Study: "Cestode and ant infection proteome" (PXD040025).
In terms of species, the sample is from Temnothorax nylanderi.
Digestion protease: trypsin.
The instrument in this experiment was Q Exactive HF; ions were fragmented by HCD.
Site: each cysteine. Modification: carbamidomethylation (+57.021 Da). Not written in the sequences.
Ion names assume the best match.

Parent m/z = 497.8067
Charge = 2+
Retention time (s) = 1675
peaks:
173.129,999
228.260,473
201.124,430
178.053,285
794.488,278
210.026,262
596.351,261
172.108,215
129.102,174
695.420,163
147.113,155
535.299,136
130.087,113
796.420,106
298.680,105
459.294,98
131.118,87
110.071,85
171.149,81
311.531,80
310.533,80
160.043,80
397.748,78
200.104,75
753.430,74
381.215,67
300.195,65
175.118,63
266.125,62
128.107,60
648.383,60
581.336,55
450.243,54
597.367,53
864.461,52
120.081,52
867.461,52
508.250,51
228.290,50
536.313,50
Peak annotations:
ion	m/z
imm(H)	110.071
y_1-H2O	129.102
y_1-NH3	130.087
y_1	147.113
internal-QA-CO	172.108
a_2	173.129
internal-QA	200.104
b_2	201.124
internal-HQ	266.125
y_5^2+	298.680
b_3	300.195
y_7^2+	397.748
y_4	459.294
b_5	536.313
y_5	596.351
y_6	695.420
y_7	794.488
Candidate sequences:
1. TVVVHQALK (confidence 0.99)
Modified residues: none
Chemical formula: C45H79N13O12
Theoretical neutral mass: 993.5971 Da
Intensity explained: 59%
Bond coverage: 5 of 8
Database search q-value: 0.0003